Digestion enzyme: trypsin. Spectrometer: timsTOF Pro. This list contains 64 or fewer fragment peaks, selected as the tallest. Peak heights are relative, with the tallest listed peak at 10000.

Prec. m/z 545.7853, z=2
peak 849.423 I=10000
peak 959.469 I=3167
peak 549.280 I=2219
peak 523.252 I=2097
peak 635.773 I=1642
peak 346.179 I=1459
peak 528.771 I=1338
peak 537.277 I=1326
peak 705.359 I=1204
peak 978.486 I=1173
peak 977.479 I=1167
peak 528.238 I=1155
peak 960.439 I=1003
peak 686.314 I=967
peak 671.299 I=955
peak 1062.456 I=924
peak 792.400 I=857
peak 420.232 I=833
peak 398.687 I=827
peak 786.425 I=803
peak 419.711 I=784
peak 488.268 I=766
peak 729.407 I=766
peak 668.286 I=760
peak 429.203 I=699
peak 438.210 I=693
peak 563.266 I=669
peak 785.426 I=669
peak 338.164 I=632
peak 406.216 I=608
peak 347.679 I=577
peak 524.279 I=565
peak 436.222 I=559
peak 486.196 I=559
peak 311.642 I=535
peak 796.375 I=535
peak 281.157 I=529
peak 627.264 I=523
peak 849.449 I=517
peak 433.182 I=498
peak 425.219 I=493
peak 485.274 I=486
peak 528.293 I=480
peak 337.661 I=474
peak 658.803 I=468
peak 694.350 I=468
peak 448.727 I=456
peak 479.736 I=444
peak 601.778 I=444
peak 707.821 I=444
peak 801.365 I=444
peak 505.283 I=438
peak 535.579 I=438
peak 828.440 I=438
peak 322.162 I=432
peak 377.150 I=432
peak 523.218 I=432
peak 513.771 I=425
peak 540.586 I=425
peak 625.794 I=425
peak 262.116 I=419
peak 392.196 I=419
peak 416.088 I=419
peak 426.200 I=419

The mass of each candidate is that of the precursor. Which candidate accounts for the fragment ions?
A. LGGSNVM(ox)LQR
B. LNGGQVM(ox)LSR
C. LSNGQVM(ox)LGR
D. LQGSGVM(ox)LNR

(D)
Matched b and y ion counts: 2 for A, 1 for B, 1 for C and 5 for D.

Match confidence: 0.99
Matched peaks: 281.157 b(3)-H2O, 425.219 y(8)^2, 426.200 b(5)-NH3, 524.279 b(6)-H2O, 537.277 precursor-NH3^2, 549.280 y(4), 785.426 y(8)-CH4SO, 792.400 y(7), 849.423 y(8), 959.469 y(9)-H2O, 977.479 y(9), 978.486 y(9) isotope
Likely also present: KPAAHADFNYSTGMK (3+, m/z 546.60): 436.222 y(4), 505.283 b(5), 523.252 y(5), 686.314 y(6), 1062.456 y(9)